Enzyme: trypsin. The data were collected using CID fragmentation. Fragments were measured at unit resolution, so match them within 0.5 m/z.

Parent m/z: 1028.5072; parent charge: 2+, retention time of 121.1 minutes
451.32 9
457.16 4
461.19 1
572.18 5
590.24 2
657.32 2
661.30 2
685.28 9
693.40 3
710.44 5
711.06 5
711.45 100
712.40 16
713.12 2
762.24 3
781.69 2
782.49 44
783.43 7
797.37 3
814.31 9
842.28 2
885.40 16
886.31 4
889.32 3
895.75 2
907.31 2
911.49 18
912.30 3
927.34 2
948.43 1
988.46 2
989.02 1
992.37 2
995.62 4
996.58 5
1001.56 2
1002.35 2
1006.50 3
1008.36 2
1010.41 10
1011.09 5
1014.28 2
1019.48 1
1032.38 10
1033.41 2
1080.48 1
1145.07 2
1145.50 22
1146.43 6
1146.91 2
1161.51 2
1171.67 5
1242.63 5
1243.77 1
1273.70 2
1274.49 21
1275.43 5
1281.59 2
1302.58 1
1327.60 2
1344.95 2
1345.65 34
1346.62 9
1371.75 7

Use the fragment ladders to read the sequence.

The precursor is at m/z 1028.5072, its charge is 2+, and its neutral mass is 2055.000 Da.

We read the y series from the C-terminus, starting from water plus a proton (19.018):
y1 451.32: +432.30 = K(+304.21)
y3 711.45: +260.13 = a gap, perhaps E + M, or F + L/I, or L/I + M(+15.99), or P + Y
y4 782.49: +71.04 = A
y5 911.49: +129.00 = E
y7 1171.67: +260.18 = a gap, perhaps E + M, or F + L/I, or L/I + M(+15.99), or P + Y
y8 1242.63: +70.96 = A
y9 1371.75: +129.12 = E
Gap from the last y ion to MH+: 684.26 = a stretch of undetermined residues

From the N-terminus, the b series, with one proton (1.007) as its origin:
b ion 457.16: +456.15 = a stretch of undetermined residues
b ion 572.18: +115.02 = D
b ion 685.28: +113.10 = L/I
b ion 814.31: +129.03 = E
b ion 885.40: +71.09 = A
b ion 1032.38: +146.98 = tentatively F, or M(+15.99)
b ion 1145.50: +113.12 = L/I
b ion 1274.49: +128.99 = E
b ion 1345.65: +71.16 = A
Delta mass, final b ion to full peptide (MH+ minus water): 692.35 = a stretch of undetermined residues

From these steps alone: <456.15>DLEA<146.98>LEA<260.13>K[+304.2071]. L is written for L/I.

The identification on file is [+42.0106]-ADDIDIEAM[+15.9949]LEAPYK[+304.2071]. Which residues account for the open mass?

[+42.0106]-ADDI weighs 456.186, for the gap of 456.15.
M[+15.9949] weighs 147.035, for the gap of 146.98.
PY weighs 260.116, for the gap of 260.13.
Whole peptide: calculated 2055.004 Da, measured 2055.000.

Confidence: 99%
Ion assignments:
451.32 y1
457.16 b4
572.18 b5
685.28 b6
693.40 y3-18
711.45 y3
712.40 y3 M+1
782.49 y4
783.43 y4 M+1
814.31 b7
885.40 b8
886.31 b8 M+1
911.49 y5
912.30 y5 M+1
1006.50 y6-18
1032.38 b9
1033.41 b9 M+1
1145.50 b10
1146.43 b10 M+1
1171.67 y7
1242.63 y8
1243.77 y8 M+1
1274.49 b11
1275.43 b11 M+1
1327.60 b12-18
1345.65 b12
1346.62 b12 M+1
1371.75 y9